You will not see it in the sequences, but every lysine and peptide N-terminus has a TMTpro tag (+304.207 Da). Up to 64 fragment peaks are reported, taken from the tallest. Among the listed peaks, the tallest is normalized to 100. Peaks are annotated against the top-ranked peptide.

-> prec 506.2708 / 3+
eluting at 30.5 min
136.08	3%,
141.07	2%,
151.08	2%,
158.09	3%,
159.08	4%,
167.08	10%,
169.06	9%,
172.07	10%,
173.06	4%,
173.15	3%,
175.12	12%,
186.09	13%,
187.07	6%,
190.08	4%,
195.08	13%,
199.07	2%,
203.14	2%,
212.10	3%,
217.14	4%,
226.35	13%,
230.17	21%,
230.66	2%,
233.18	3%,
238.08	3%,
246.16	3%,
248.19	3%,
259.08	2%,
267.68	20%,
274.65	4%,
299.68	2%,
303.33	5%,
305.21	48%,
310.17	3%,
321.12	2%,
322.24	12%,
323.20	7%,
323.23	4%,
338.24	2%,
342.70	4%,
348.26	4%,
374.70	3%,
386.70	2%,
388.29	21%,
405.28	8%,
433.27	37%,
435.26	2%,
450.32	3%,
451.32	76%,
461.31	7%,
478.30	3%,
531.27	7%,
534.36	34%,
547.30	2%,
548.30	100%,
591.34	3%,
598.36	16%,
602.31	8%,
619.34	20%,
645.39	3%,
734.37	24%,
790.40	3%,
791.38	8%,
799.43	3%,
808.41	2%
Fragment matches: 451.32 -> y(1), 598.36 -> y(2), 299.68 -> y(2)++, 433.27 -> b(1), 548.30 -> b(2), 619.34 -> b(3), 734.37 -> b(4), 791.38 -> b(5), 534.36 -> y(2)-CH4SO, 267.68 -> y(2)-CH4SO++, 531.27 -> b(2)-NH3, 602.31 -> b(3)-NH3, 405.28 -> a(1), 591.34 -> a(3), 158.09 -> internal GQ-CO, 159.08 -> internal DA-CO, 173.06 -> internal DG, 186.09 -> internal GQ, 187.07 -> internal DA, 305.21 -> whole tag
Best hit: QDADGQM[Oxidation]K
Match probability: 0.99
Calculated monoisotopic mass: 1515.7848 Da
Precursor error: +3.8 ppm
Matched intensity: 66%
Cleavages seen: 7 of 7
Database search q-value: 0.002
Neutral mass: 1515.791 Da

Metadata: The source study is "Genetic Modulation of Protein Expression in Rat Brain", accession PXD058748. Sampled organism(s): Rattus norvegicus. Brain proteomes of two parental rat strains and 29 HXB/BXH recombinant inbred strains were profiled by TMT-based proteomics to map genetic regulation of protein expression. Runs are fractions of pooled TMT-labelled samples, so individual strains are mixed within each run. The sample: material: whole brain. The proteins had been digested by trypsin. Acquisition details: instrument Orbitrap Fusion, fragmentation HCD.